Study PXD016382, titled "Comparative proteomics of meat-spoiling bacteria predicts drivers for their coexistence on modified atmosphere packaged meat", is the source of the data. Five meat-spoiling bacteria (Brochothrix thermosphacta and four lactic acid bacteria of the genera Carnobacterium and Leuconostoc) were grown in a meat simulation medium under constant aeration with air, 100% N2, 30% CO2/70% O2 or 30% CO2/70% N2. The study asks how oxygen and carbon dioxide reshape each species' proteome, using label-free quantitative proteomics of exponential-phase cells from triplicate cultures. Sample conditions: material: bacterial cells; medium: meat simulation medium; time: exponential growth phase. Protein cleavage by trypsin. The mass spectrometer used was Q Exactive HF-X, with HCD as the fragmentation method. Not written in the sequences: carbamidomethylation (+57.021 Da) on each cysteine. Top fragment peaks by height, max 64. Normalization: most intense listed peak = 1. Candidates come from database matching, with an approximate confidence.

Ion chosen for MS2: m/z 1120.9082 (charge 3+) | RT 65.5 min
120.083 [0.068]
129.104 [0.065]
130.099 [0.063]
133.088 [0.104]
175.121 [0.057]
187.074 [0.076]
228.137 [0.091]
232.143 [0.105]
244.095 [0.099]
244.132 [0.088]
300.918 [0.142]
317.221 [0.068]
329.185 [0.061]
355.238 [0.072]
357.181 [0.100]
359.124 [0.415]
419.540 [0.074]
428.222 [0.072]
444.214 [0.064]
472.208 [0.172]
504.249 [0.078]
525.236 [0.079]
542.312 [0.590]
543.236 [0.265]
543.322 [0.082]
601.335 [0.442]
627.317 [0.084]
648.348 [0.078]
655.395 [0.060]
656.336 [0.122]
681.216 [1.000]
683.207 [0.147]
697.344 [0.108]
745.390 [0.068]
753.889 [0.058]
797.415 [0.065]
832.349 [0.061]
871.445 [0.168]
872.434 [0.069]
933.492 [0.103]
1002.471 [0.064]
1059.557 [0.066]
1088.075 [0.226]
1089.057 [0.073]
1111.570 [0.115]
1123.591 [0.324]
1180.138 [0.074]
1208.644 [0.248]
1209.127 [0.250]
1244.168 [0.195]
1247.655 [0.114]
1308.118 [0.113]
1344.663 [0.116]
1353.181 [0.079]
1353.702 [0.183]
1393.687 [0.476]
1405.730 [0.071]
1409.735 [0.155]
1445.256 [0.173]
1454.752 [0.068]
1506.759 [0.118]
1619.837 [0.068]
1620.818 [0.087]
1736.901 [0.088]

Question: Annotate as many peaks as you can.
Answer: 317.221: y3, 648.348: y6, 1393.687: y12, 697.344: y12^2, 1506.759: y13, 753.889: y13^2, 1619.837: y14, 1059.557: y19^2, 1088.075: y20^2, 1123.591: y21^2, 1180.138: y22^2, 1208.644: y23^2, 1244.168: y24^2, 1353.181: y25^2, 1409.735: y26^2, 1445.256: y27^2, 187.074: b2, 244.095: b3, 359.124: b4, 472.208: b5, 543.236: b6, 656.336: b7, 1002.471: b10, 129.104: y1-18, 745.390: y13-17^2, 1344.663: y25-17^2, 525.236: b6-18, 444.214: a5, 355.238: int. QII, 357.181: int. AGDI, 120.083: Imm-F

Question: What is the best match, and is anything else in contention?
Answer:
1) DAGDIALW[Dioxidation]AGIAGGAEQIIIPEKEFDMAEVAK - 90%

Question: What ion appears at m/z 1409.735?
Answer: The ion at m/z 1409.735 is y26^2, corresponding to the last 26 residues (LWAGIAGGAEQIIIPEKEFDMAEVAK), charge 2+.

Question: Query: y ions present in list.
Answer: y3, y6, y12, y13, y14, y19, y20, y21, y22, y23, y24, y25, y26 and y27.

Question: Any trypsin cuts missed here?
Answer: Missed after K23; count 1.

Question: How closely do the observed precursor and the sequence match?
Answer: With a calculated m/z of 1120.8938, the error comes to +12.9 ppm.